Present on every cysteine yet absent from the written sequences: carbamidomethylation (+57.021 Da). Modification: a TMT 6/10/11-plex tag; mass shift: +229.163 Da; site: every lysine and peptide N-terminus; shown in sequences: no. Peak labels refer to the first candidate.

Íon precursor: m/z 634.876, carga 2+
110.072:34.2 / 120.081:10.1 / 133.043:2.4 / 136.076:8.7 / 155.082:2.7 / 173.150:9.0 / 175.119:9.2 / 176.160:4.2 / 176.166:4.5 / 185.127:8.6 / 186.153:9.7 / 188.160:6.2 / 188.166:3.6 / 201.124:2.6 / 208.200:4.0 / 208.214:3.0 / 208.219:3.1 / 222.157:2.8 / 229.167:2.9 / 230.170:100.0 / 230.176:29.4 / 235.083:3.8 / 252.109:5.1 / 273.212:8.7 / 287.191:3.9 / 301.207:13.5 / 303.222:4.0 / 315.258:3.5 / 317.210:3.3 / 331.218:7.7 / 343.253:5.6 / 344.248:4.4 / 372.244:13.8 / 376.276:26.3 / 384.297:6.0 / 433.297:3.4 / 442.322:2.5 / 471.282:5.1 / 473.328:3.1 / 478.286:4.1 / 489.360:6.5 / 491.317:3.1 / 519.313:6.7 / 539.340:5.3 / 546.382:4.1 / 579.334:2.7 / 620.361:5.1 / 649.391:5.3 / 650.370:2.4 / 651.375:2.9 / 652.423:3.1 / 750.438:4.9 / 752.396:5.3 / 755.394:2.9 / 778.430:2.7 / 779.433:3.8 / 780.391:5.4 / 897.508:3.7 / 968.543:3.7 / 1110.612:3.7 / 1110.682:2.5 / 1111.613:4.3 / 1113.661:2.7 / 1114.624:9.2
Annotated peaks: y1 +K at 376.276 | y2 +I at 489.360 | y3 +C at 649.391 | y4 +T at 750.438 | y5 +F at 897.508 | y6 +A at 968.543 | b1 +A at 301.207 | b2 +A at 372.244 | b3 +F at 519.313 | b4 +T at 620.361 | b5 +C at 780.391 | a1 at 273.212 | a2 at 344.248 | a3 at 491.317 | a5 at 752.396 | imm(F) at 120.081 | imm(C(cam)) at 133.043 | tag ion at 230.170
Candidate: AAFTCIK [very strong]
Intensity explained: 47%
Bonds covered: 6 of 6
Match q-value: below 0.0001
Protein's organism: Homo sapiens
Measured neutral mass: 1267.737 Da
Residues the ladder does not order: none

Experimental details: The sample material stems from Homo sapiens. Recorded for this sample: run type: fraction series; material: cells; fraction: 7. Proteins were subjected to digestion with trypsin. Recorded with HCD fragmentation (instrument: Q Exactive HF).